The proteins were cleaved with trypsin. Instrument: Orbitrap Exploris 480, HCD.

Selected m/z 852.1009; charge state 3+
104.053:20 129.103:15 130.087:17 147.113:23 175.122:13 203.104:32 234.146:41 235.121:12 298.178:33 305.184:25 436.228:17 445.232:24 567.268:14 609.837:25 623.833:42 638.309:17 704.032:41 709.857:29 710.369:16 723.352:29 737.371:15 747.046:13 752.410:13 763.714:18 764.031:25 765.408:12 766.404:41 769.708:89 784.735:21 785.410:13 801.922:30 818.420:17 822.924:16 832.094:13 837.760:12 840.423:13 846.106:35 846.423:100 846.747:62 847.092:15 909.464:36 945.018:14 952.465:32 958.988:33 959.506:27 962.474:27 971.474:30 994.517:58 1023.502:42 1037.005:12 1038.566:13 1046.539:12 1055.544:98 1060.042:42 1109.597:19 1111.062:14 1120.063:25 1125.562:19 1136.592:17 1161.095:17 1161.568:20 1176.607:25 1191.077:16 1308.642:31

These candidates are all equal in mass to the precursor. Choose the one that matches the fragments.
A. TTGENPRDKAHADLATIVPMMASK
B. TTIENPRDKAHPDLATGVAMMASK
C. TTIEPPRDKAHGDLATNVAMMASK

The answer is C. b and y ions with a match: 11 for A, 18 for B and 30 for C.

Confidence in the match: 0.99
Peak identities:
* 147.113 = y1
* 234.146 = y2
* 305.184 = y3
* 436.228 = y4
* 567.268 = y5
* 638.309 = y6
* 737.371 = y7
* 952.465 = y9
* 1023.502 = y10
* 1136.592 = y11
* 1308.642 = y13
* 723.352 = y14^2
* 822.924 = y16^2
* 1055.544 = y20^2
* 1120.063 = y21^2
* 747.046 = y21^3
* 1176.607 = y22^2
* 784.735 = y22^3
* 818.420 = y23^3
* 203.104 = b2
* 445.232 = b4
* 1038.566 = b9
* 1109.597 = b10
* 623.833 = b11^2
* 709.857 = b13^2
* 766.404 = b14^2
* 801.922 = b15^2
* 909.464 = b17^2
* 958.988 = b18^2
* 994.517 = b19^2
* 1060.042 = b20^2
* 1125.562 = b21^2
* 1161.095 = b22^2
* 129.103 = y1-H2O
* 130.087 = y1-NH3
* 1046.539 = y20-H2O^2
* 1111.062 = y21-H2O^2
* 298.178 = b3-H2O
* 846.106 = precursor-H2O^3
* 846.423 = precursor-NH3^3
* 104.053 = M immonium